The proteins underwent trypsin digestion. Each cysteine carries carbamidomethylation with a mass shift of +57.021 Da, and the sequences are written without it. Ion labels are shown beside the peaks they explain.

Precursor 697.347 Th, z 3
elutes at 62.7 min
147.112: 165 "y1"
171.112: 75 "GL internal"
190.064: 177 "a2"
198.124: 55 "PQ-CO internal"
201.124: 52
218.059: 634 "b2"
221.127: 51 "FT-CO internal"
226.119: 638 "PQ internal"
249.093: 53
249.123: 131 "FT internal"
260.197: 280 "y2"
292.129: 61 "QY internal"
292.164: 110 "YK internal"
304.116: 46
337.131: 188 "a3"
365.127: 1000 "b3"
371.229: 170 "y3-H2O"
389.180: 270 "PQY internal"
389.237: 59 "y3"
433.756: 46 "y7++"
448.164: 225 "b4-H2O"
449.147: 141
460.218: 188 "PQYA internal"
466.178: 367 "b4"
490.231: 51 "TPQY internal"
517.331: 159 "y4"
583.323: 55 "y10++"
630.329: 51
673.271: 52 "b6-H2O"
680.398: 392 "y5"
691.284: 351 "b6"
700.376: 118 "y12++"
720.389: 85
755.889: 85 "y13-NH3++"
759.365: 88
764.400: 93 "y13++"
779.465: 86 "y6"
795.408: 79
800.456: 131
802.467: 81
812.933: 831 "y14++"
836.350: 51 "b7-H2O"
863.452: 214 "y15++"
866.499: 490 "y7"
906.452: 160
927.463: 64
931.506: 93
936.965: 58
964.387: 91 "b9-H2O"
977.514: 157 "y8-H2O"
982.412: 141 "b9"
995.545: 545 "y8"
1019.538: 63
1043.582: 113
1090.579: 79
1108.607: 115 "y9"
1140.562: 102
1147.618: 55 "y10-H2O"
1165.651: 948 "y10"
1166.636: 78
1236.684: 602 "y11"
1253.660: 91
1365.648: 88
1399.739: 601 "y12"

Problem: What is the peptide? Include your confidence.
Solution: CGFTPQYAGLESVYKEIK
Reliability: confident, 99%

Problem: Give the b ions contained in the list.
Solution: b2, b3, b4, b6 and b9.

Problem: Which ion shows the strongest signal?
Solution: What appears at m/z 365.127 is b3, namely the first 3 residues (CGF), charge 1+.

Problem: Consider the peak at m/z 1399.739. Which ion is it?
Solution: The peak at m/z 1399.739 is the ion y12, which here means the last 12 residues (YAGLESVYKEIK), charge 1+.

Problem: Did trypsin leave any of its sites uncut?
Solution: 1 missed: after K15.